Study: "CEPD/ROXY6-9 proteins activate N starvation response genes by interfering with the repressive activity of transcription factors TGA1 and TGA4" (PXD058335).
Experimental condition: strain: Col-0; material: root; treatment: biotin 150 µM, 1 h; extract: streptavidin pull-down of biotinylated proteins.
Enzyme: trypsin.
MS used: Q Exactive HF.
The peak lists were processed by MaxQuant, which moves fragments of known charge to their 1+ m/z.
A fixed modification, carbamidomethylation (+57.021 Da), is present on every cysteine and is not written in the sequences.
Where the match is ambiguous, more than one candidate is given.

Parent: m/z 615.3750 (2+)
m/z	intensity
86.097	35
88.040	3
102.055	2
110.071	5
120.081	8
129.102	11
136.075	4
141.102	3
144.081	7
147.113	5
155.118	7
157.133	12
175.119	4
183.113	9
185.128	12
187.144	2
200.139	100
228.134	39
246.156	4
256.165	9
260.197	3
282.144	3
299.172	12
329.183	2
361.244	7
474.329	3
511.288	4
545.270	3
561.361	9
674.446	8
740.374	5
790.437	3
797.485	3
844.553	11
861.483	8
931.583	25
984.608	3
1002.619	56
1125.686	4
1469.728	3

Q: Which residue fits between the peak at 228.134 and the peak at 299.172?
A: The peaks are 71.038 apart, matching alanine (A) with residue mass 71.037.

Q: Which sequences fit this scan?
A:
- NIASGLISITLK (0.99)

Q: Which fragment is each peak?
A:
200.139	a2
1002.619	y10
228.134	b2
86.097	imm. L/I
931.583	y9
157.133	internal-IA-28
185.128	internal-IA
299.172	b3
844.553	y8
129.102	y1-18
561.361	y5
674.446	y6
361.244	y3
147.113	y1
474.329	y4
260.197	y2
282.144	b3-17
984.608	y10-18
329.183	internal-IASG

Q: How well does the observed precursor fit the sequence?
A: The m/z should be 615.3768 in theory, so the error is -3.0 ppm.

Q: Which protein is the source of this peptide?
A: Tubulin-folding cofactor E (TFCE, Q8GRL7), residues 441 to 452; number of other genes with the same peptide: 1.